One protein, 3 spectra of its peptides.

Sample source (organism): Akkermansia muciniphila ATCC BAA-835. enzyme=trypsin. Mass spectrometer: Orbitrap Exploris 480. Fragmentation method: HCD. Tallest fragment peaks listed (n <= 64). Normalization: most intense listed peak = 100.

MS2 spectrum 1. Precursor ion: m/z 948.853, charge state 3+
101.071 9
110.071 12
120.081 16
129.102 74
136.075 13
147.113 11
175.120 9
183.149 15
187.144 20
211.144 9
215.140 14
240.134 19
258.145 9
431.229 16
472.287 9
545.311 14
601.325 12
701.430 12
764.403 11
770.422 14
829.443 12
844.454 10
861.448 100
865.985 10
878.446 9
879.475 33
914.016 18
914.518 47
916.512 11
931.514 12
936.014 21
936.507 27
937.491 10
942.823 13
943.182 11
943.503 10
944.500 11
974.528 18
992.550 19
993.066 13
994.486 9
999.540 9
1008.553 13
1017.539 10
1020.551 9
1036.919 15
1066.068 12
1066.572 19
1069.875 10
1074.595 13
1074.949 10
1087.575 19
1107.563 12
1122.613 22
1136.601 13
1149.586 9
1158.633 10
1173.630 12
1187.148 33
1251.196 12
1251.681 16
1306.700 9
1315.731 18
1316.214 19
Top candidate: TLEKEIDLAREIQFALLPYEIPSR, probability 0.99
Assigned peaks:
imm Q: 101.071
imm F: 120.081
imm Y: 136.075
y1: 175.120
internal LP-CO: 183.149
a2: 187.144
internal LP: 211.144
b2: 215.140
internal EK-H2O: 240.134
internal EK: 258.145
y7++: 431.229
y4: 472.287
b5: 601.325
y6: 764.403
b13++: 770.422
b7: 829.443
y7: 861.448
b15++: 879.475
y15++: 916.512
b16++: 936.014
parent-NH3+++: 943.182
y16-NH3++: 943.503
y8: 974.528
b17++: 992.550
y17++: 1008.553
y18++: 1066.068
y18++ M+1: 1066.572
b19++: 1122.613
y10: 1158.633
b20++: 1187.148
y21++: 1251.196
y22-H2O++: 1306.700
y22++: 1315.731

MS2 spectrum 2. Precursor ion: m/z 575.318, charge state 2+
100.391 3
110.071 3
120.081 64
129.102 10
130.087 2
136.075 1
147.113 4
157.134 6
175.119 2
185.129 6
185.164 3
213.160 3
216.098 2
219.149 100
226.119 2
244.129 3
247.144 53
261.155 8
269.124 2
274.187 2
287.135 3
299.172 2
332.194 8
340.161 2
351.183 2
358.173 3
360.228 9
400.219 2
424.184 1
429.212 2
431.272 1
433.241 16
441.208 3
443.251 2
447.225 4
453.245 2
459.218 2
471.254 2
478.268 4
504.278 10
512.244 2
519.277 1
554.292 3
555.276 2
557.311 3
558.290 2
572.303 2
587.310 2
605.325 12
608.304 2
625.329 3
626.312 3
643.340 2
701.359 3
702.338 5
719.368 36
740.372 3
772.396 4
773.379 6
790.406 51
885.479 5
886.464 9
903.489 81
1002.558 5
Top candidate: FVLANTATANK, probability 0.99
Assigned peaks:
imm F: 120.081
y1-H2O: 129.102
y1-NH3: 130.087
y1: 147.113
internal LA-CO: 157.134
internal LA: 185.129
internal VL-CO: 185.164
internal VL: 213.160
internal NT: 216.098
a2: 219.149
y2-NH3: 244.129
b2: 247.144
y2: 261.155
internal ANT-H2O: 269.124
internal ANT: 287.135
internal LAN: 299.172
y3: 332.194
y7-H2O++: 351.183
internal ANTA: 358.173
b3: 360.228
internal LANT: 400.219
y4: 433.241
y5: 504.278
y6-H2O: 587.310
y6: 605.325
y7-H2O: 701.359
y7-NH3: 702.338
y7: 719.368
y8-H2O: 772.396
y8-NH3: 773.379
y8: 790.406
y9-H2O: 885.479
y9-NH3: 886.464
y9: 903.489
y10: 1002.558

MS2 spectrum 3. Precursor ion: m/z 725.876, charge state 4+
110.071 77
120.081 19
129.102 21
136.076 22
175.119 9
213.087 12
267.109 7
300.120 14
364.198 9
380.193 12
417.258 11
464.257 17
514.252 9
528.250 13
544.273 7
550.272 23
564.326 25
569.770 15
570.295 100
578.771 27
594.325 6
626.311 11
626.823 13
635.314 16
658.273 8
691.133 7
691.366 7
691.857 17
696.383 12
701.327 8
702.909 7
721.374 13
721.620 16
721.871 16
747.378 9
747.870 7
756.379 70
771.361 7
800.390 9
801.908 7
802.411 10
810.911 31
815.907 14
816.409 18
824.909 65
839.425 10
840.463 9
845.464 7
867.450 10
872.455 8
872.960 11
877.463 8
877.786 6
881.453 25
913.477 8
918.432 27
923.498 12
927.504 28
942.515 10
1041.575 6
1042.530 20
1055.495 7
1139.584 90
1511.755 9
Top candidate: AAEDRDLFHTLIEHIPDSIYFKNR, probability 0.99
Assigned peaks:
imm H: 110.071
imm F: 120.081
imm Y: 136.076
y1: 175.119
internal PD: 213.087
internal EH: 267.109
internal PDS: 300.120
y5++: 364.198
internal IEH: 380.193
y3: 417.258
y7++: 464.257
b9++: 528.250
b14+++: 550.272
y4: 564.326
b10-H2O++: 569.770
y9++: 570.295
b10++: 578.771
b11-H2O++: 626.311
b11++: 635.314
b6: 658.273
b12++: 691.857
parent-H2O++++: 721.374
parent-NH3++++: 721.620
parent-NH3++++ M+1: 721.871
b13-H2O++: 747.378
b13-NH3++: 747.870
b13++: 756.379
b7: 771.361
b14-H2O++: 815.907
b14-H2O++ M+1: 816.409
b14++: 824.909
b15-H2O++: 872.455
b15-H2O++ M+1: 872.960
b15++: 881.453
b8: 918.432
y15++: 923.498
y7: 927.504
y8: 1042.530
b9: 1055.495
y9: 1139.584
b13: 1511.755

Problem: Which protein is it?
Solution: Putative PAS/PAC sensor protein (Amuc_1516, B2ULF0).

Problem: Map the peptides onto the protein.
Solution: AAEDRDLFHTLIEHIPDSIYFKNR (144-167), FVLANTATANK (171-181), TLEKEIDLAREIQFALLPYEIPSR (285-308).

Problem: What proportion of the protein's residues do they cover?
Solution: Covered residues: 59/545 (11%).